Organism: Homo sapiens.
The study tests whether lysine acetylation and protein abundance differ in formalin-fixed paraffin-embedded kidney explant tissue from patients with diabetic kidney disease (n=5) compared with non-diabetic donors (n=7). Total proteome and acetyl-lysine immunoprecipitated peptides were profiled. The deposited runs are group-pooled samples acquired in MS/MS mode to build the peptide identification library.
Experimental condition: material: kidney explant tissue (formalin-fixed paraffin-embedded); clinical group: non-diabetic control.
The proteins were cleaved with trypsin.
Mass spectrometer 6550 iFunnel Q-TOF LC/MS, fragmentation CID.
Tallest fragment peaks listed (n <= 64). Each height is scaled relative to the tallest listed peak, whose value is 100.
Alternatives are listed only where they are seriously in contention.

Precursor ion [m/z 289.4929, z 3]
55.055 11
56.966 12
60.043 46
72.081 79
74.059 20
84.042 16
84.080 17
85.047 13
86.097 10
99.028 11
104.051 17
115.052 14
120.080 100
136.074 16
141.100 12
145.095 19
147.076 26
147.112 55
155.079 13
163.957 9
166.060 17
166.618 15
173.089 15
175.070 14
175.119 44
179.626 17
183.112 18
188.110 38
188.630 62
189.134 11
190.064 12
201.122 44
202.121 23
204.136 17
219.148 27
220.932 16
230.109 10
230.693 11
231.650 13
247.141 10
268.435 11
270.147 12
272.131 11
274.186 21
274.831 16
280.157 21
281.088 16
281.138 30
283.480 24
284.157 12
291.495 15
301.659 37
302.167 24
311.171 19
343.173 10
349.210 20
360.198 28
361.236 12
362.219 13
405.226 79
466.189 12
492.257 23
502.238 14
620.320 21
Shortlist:
1. FVEDTKK, 80%
2. something unlisted, 20%
Annotation:
72.081 → imm(V)
74.059 → y1 2+
84.080 → imm(K-NH3)
120.080 → imm(F)
147.112 → y1
179.626 → y3-H2O 2+
188.630 → y3 2+
219.148 → a2
247.141 → b2
301.659 → y5-H2O 2+
360.198 → y6 2+
620.320 → y5